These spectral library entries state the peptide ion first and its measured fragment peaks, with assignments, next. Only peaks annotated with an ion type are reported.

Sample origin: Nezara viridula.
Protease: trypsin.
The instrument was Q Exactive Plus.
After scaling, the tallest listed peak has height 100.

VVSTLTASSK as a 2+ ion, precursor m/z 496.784
72.08	88	V immonium
74.06	4	T immonium
84.08	6	K-NH3 immonium
86.10	17	L/I immonium
129.10	15	y1-H2O
130.09	3	y1-NH3
147.11	7	y1
161.09	2	int ST-CO
171.08	1	int ST-H2O
171.15	100	a2
173.09	6	int TA
187.11	2	int VS
189.09	2	int ST
199.14	34	b2
215.14	1	int TL
234.14	3	y2
286.18	2	b3
321.18	9	y3
388.71	2	y8-H2O++
392.21	5	y4
493.26	10	y5
606.34	9	y6
707.39	9	y7
776.41	5	y8-H2O
794.42	68	y8
893.49	5	y9
Certainty: confident, 99%

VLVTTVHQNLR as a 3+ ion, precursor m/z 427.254
110.07	32	H immonium
158.09	3	y1-NH3
173.13	18	int VT-CO
175.11	1	int TT-CO
175.12	13	y1
183.11	8	int VT-H2O
185.09	6	int TT-H2O
185.16	100	a2
201.12	24	int VT
203.10	4	int TT
213.16	40	b2
284.16	20	int VTT-H2O
288.20	2	y2
302.17	3	int VTT
334.18	41	y5++
383.72	14	y6++
402.24	10	y3
425.24	9	y7-H2O++
434.24	20	y7++
439.23	3	int TTVH
475.76	7	y8-H2O++
484.77	56	y8++
512.29	3	y4-H2O
513.28	2	y4-NH3
525.29	8	y9-H2O++
530.30	27	y4
534.30	54	y9++
581.84	1	y10-H2O++
590.84	13	y10++
667.36	62	y5
766.43	16	y6
867.48	24	y7
968.52	18	y8
Certainty: confident, 99%

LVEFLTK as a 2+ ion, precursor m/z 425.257
72.08	41	V immonium
74.06	2	T immonium
84.04	3	E-H2O immonium
84.08	5	K-NH3 immonium
86.10	100	L/I immonium
120.08	7	F immonium
129.10	8	y1-H2O
130.09	4	y1-NH3
147.11	8	y1
185.16	70	a2
213.16	16	b2
215.14	2	int LT
229.12	4	int VE
230.15	3	y2-H2O
248.16	19	y2
249.12	3	int EF-CO
277.12	8	int EF
361.24	6	y3
372.19	3	int EFL-H2O
376.18	3	int VEF
390.20	3	int EFL
491.25	2	int EFLT
508.31	10	y4
619.34	7	y5-H2O
637.35	34	y5
736.42	13	y6
Certainty: confident, 99%

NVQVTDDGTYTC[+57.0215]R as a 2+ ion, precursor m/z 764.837
136.08	20	Y immonium
175.12	7	y1
186.12	64	a2
200.14	14	int VQ-CO
214.12	31	b2
228.13	18	int VQ
324.17	3	b3-H2O
325.15	7	b3-NH3
335.15	4	y2
342.18	53	b3
436.20	10	y3
441.24	8	b4
599.26	11	y4
649.28	26	y11-H2O++
700.30	4	y5
757.33	39	y6
872.36	26	y7
987.39	24	y8
1088.43	100	y9
1187.50	55	y10
1297.55	3	y11-H2O
1298.52	13	y11-NH3
1315.56	25	y11
Certainty: confident, 99%